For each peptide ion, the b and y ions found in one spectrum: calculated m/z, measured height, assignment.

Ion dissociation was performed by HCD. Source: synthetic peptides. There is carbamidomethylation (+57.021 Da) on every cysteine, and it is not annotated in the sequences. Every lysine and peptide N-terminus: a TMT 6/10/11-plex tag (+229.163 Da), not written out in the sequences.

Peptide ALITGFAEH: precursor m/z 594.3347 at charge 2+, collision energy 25
156.0768 | 100.0 = y1
285.1194 | 19.0 = y2
356.1565 | 10.0 = y3
414.2914 | 6.0 = b2
527.3754 | 12.0 = b3
628.4232 | 10.0 = b4
661.2940 | 9.0 = y6
685.4446 | 15.0 = b5
832.5130 | 21.0 = b6
903.5501 | 27.0 = b7
1032.5928 | 69.0 = b8

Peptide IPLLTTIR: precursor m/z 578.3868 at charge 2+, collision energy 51
175.1190 | 94.0 = y1
288.2030 | 16.0 = y2
343.2543 | 100.0 = b1
389.2507 | 9.0 = y3
407.2633 | 23.0 = y7++
440.3070 | 15.0 = b2
490.2984 | 21.0 = y4
553.3911 | 56.0 = b3
603.3824 | 11.0 = y5
666.4752 | 12.0 = b4
716.4665 | 7.0 = y6
767.5228 | 3.0 = b5
813.5193 | 23.0 = y7

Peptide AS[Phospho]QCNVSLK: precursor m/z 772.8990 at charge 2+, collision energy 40
301.2073 | 42.0 = b1
376.2757 | 100.0 = y1
489.3598 | 26.0 = y2
576.3918 | 52.0 = y3
675.4603 | 12.0 = y4
789.5032 | 13.0 = y5
949.5338 | 10.0 = y6
1077.5924 | 8.0 = y7

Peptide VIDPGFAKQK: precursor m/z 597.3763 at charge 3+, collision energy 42
329.2386 | 53.0 = b1
376.2757 | 40.0 = y1
431.2997 | 6.0 = y3++
442.3227 | 18.0 = b2
466.8183 | 6.0 = y4++
504.3343 | 20.0 = y2
540.3525 | 5.0 = y5++
557.3496 | 93.0 = b3
568.8632 | 6.0 = y6++
617.3896 | 100.0 = y7++
643.8973 | 3.0 = b8++
674.9031 | 6.0 = y8++
711.4238 | 6.0 = b5
731.4451 | 7.0 = y9++
858.4922 | 8.0 = b6
861.5922 | 4.0 = y3
929.5294 | 2.0 = b7
932.6293 | 2.0 = y4
1136.7192 | 2.0 = y6
1233.7720 | 6.0 = y7

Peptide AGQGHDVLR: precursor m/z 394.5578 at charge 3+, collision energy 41
175.1190 | 100.0 = y1
288.2030 | 22.2 = y2
301.2073 | 40.0 = b1
320.1823 | 11.1 = y5++
340.6875 | 6.7 = b5++
358.2288 | 75.5 = b2
387.2714 | 53.3 = y3
398.2010 | 13.3 = b6++
486.2874 | 71.1 = b3
502.2984 | 62.2 = y4
543.3088 | 42.2 = b4
639.3573 | 6.7 = y5
696.3787 | 11.1 = y6

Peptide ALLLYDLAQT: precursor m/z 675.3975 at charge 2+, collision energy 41
120.0655 | 8.0 = y1
248.1241 | 5.0 = y2
301.2073 | 28.0 = b1
414.2914 | 56.0 = b2
527.3754 | 100.0 = b3
640.4595 | 76.0 = b4
803.5228 | 11.0 = b5
918.5498 | 98.0 = b6
1031.6338 | 4.0 = b7

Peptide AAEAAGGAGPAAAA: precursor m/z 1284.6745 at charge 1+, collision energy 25
301.2073 | 5.0 = b1
372.2444 | 8.0 = b2
400.2191 | 4.0 = y5
457.2405 | 5.0 = y6
501.2870 | 21.0 = b3
528.2776 | 2.0 = y7
572.3242 | 30.0 = b4
585.2991 | 2.0 = y8
642.3206 | 7.0 = y9
643.3613 | 53.0 = b5
700.3827 | 27.0 = b6
713.3577 | 7.0 = y10
757.4042 | 39.0 = b7
784.3948 | 4.0 = y11
828.4413 | 100.0 = b8
885.4628 | 73.0 = b9
913.4374 | 3.0 = y12
982.5155 | 6.0 = b10
984.4745 | 5.0 = y13
1053.5526 | 47.0 = b11
1124.5897 | 73.0 = b12
1195.6268 | 75.0 = b13

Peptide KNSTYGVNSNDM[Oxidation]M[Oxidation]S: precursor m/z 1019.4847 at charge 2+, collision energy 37
253.0853 | 15.0 = y2
400.1207 | 9.0 = y3
515.1476 | 2.0 = y4
587.4281 | 20.0 = b1
604.8556 | 31.0 = b7++
661.8771 | 37.0 = b8++
701.4710 | 13.0 = b2
705.3931 | 14.0 = b9++
762.4146 | 19.0 = b10++
788.5031 | 10.0 = b3
819.9280 | 100.0 = b11++
889.5507 | 17.0 = b4
893.4457 | 7.0 = b12++
1052.6140 | 19.0 = b5
1109.6355 | 28.0 = b6
1208.7040 | 18.0 = b7
1322.7468 | 17.0 = b8
1409.7789 | 3.0 = b9
1523.8218 | 3.0 = b10
1638.8488 | 3.0 = b11

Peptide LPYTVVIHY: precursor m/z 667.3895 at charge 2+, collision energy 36
319.1401 | 72.0 = y2
343.2543 | 47.0 = b1
432.2242 | 9.0 = y3
440.3070 | 2.0 = b2
531.2925 | 3.0 = y4
576.8525 | 2.0 = b8++
603.3704 | 13.0 = b3
704.4180 | 57.0 = b4
803.4865 | 100.0 = b5
902.5549 | 98.0 = b6
991.5247 | 3.0 = y8
1015.6389 | 29.0 = b7

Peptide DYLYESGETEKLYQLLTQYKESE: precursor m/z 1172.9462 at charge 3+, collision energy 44
345.1971 | 100.0 = b1
508.2605 | 62.0 = b2
621.3445 | 46.0 = b3
721.3929 | 12.0 = y4
784.4079 | 17.0 = b4
884.4563 | 10.0 = y5
887.4510 | 10.0 = b11++
913.4504 | 15.0 = b5
943.9930 | 3.0 = b12++
1000.4825 | 6.0 = b6
1012.5148 | 4.0 = y6
1025.5247 | 2.0 = b13++
1057.5039 | 4.0 = b7
1089.5540 | 1.0 = b14++
1113.5625 | 5.0 = y7
1186.5465 | 6.0 = b8
1226.6466 | 3.0 = y8
1287.5942 | 2.0 = b9
1416.6368 | 3.0 = b10
1630.8525 | 2.0 = y11

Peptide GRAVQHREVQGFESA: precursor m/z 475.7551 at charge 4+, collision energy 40
177.0870 | 60.0 = y2
222.1500 | 8.0 = b2++
257.6686 | 3.0 = b3++
345.5438 | 5.0 = b7+++
371.2321 | 5.0 = b5++
388.5580 | 23.0 = b8+++
421.5808 | 16.0 = b9+++
439.7615 | 8.0 = b6++
464.2670 | 52.0 = b10+++
483.2742 | 100.0 = b11+++
517.8121 | 7.0 = b7++
532.2970 | 36.0 = b12+++
575.3112 | 34.0 = b13+++
582.3334 | 8.0 = b8++
604.3218 | 6.0 = b14+++
631.8676 | 11.0 = b9++
695.8969 | 15.0 = b10++
724.4076 | 56.0 = b11++
741.4569 | 3.0 = b5
797.9418 | 12.0 = b12++
862.4631 | 4.0 = b13++
878.5158 | 2.0 = b6

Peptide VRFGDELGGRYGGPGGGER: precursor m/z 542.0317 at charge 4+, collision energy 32
175.1190 | 39.0 = y1
243.1735 | 8.0 = b2++
286.6430 | 29.0 = y6++
315.1537 | 5.0 = y7++
316.7077 | 2.0 = b3++
329.2386 | 2.0 = b1
345.2184 | 2.0 = b4++
361.1830 | 1.0 = y3
402.7319 | 100.0 = b5++
411.5425 | 2.0 = y13+++
418.2045 | 5.0 = y4
425.1961 | 2.0 = y9++
439.5806 | 22.0 = b10+++
467.2532 | 21.0 = b6++
475.2259 | 15.0 = y5
493.9351 | 1.0 = b11+++
512.9422 | 4.0 = b12+++
523.7952 | 12.0 = b7++
531.9493 | 8.0 = b13+++
552.3060 | 5.0 = b8++
560.2681 | 63.0 = y12++
564.3003 | 1.0 = b14+++
572.2787 | 19.0 = y6
580.8167 | 6.0 = b9++
583.3074 | 9.0 = b15+++
602.3146 | 16.0 = b16+++
612.9627 | 2.0 = y18+++
616.8102 | 52.0 = y13++
621.3217 | 19.0 = b17+++
629.3002 | 8.0 = y7
664.3359 | 77.0 = b18+++
681.3315 | 82.0 = y14++
686.3217 | 17.0 = y8
738.8449 | 6.0 = y15++
767.3557 | 6.0 = y16++
840.8899 | 5.0 = y17++
849.3849 | 12.0 = y9

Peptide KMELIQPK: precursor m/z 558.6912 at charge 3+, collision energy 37
237.1679 | 8.0 = y2++
294.2177 | 7.0 = b1++
359.7379 | 6.0 = b2++
376.2757 | 26.0 = y1
424.2592 | 73.0 = b3++
473.3285 | 100.0 = y2
480.8013 | 56.0 = b4++
537.3433 | 38.0 = b5++
601.3871 | 50.0 = y3
714.4711 | 9.0 = y4
718.4686 | 2.0 = b2
827.5552 | 5.0 = y5
847.5112 | 11.0 = b3
956.5978 | 2.0 = y6
960.5953 | 14.0 = b4
1073.6793 | 11.0 = b5
1087.6383 | 3.0 = y7
1201.7379 | 9.0 = b6

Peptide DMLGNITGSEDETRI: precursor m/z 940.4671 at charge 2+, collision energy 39
132.1019 | 2.0 = y1
288.2030 | 4.0 = y2
345.1971 | 100.0 = b1
389.2507 | 29.0 = y3
476.2376 | 52.0 = b2
518.2933 | 32.0 = y4
589.3217 | 24.0 = b3
633.3203 | 10.0 = y5
646.3431 | 22.0 = b4
760.3861 | 50.0 = b5
873.4702 | 17.0 = b6
874.9197 | 5.0 = b14++
906.4163 | 5.0 = y8
974.5178 | 6.0 = b7
1007.4640 | 12.0 = y9
1031.5393 | 4.0 = b8
1118.5713 | 4.0 = b9
1120.5481 | 4.0 = y10
1234.5909 | 3.0 = y11
1291.6124 | 13.0 = y12
1362.6409 | 5.0 = b11
1404.6965 | 4.0 = y13
1535.7369 | 8.0 = y14